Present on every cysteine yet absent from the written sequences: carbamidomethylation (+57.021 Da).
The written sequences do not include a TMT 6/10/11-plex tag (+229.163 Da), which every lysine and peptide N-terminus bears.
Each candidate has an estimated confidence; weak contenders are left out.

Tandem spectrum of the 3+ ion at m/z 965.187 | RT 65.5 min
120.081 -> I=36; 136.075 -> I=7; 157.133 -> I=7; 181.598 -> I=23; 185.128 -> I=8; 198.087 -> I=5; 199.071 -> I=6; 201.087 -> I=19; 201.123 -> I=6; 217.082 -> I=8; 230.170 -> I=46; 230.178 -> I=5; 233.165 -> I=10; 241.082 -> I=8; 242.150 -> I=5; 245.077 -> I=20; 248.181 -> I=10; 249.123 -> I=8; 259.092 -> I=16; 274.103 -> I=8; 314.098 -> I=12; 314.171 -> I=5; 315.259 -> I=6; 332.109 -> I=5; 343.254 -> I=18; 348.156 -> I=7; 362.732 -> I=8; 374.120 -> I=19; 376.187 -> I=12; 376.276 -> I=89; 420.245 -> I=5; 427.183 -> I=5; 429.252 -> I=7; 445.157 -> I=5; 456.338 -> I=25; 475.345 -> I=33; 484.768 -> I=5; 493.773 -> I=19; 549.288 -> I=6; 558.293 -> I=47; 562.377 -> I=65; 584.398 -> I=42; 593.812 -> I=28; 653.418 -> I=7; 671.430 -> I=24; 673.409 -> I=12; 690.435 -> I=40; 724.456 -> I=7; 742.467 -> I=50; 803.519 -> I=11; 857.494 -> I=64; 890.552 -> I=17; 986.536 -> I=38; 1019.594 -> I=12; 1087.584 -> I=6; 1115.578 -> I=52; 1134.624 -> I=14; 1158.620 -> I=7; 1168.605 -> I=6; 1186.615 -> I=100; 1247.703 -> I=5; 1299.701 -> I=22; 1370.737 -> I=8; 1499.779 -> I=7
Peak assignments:
y1+ +K 376.28
y2+ +V 475.35
y3+ +S 562.38
y4+ +Q 690.44
y5+ +L 803.52
y6+ +S 890.55
y7+ +E 1019.59
y8+ +D 1134.62
y9+ +L 1247.70
b1+ +L 343.25
b2+ +L 456.34
b3+ +Q 584.40
b4+ +S 671.43
b5+ +A 742.47
b6+ +D 857.49
b7+ +E 986.54
b8+ +E 1115.58
b9+ +A 1186.62
b10+ +I 1299.70
b11+ +A 1370.74
b12+ +E 1499.78
y4-NH3+ 673.41
b4-H2O+ 653.42
b5-H2O+ 724.46
b9-H2O+ 1168.61
a1+ 315.26
a8+ 1087.58
a9+ 1158.62
internal AI-CO 157.13
internal AI 185.13
internal ES-H2O 199.07
internal EA 201.09
internal SL 201.12
internal ES 217.08
internal EE-H2O 241.08
internal LQ 242.15
internal DE 245.08
internal EE 259.09
internal SAD 274.10
internal DES-H2O 314.10
internal EAI 314.17
internal DES 332.11
internal AEF 348.16
internal DEE 374.12
internal FLD 376.19
internal ADEE 445.16
immonium F 120.08
cleaved tag 230.17
Hits:
1. LLQSADEEAIAEFLDESLQSVK: 0.99
Modified residues: only the fixed ones | Formula: C122[13C]8H211N27[15N]2O44 | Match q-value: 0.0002 | Source protein: RCG37077, isoform CRA_b (Mtrf1, A6HTZ0) | Residues: 425-446 | Taxon: Rattus norvegicus | Measured neutral mass: 2892.539 Da | Order not shown by the fragments: none

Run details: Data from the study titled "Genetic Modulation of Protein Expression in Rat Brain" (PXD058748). Sample source (organism): Rattus norvegicus. Experimental condition: material: whole brain. The proteins were cleaved with trypsin. How were the spectra acquired? On Orbitrap Fusion, using HCD.